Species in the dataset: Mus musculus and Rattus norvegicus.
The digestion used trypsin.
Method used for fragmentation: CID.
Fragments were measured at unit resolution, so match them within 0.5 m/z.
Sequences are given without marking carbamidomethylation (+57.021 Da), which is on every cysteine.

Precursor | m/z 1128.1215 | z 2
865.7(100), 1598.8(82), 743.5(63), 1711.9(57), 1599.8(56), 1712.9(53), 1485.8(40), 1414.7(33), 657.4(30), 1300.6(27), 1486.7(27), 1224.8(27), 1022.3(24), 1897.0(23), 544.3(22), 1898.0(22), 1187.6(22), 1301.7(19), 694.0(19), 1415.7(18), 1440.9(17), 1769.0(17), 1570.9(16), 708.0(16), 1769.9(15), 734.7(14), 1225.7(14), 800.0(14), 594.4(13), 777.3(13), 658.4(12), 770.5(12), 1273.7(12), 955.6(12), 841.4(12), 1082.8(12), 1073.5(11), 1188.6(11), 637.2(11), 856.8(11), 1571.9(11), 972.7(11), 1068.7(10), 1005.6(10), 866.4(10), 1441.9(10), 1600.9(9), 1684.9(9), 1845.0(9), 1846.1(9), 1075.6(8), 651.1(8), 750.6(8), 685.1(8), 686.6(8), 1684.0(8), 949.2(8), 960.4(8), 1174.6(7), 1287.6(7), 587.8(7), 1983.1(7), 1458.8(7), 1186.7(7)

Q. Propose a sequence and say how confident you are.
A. LVVVDCESERLNAILGQIVK
Conf.: confident, 99%

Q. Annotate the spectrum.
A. [(544.3, "y_5+"), (594.4, "b_10++"), (657.4, "y_6+"), (708.0, "b_12++"), (743.5, "b_13++"), (770.5, "y_7+"), (800.0, "b_14++"), (865.7, "y_15++"), (949.2, "b_17++"), (955.6, "y_9+"), (972.7, "y_17++"), (1005.6, "b_18++"), (1022.3, "y_18++"), (1068.7, "y_10+"), (1187.6, "b_10+"), (1188.6, "b_10+ iso1"), (1224.8, "y_11+"), (1225.7, "y_11+ iso1"), (1300.6, "b_11+"), (1301.7, "b_11+ iso1"), (1414.7, "b_12+"), (1415.7, "b_12+ iso1"), (1440.9, "y_13+"), (1441.9, "y_13+ iso1"), (1485.8, "b_13+"), (1486.7, "b_13+ iso1"), (1570.9, "a_14+"), (1598.8, "b_14+"), (1599.8, "b_14+ iso1"), (1684.0, "a_15+"), (1711.9, "b_15+"), (1712.9, "b_15+ iso1"), (1769.0, "b_16+"), (1769.9, "b_16+ iso1"), (1845.0, "y_16+"), (1846.1, "y_16+ iso1"), (1897.0, "b_17+"), (1898.0, "b_17+ iso1")]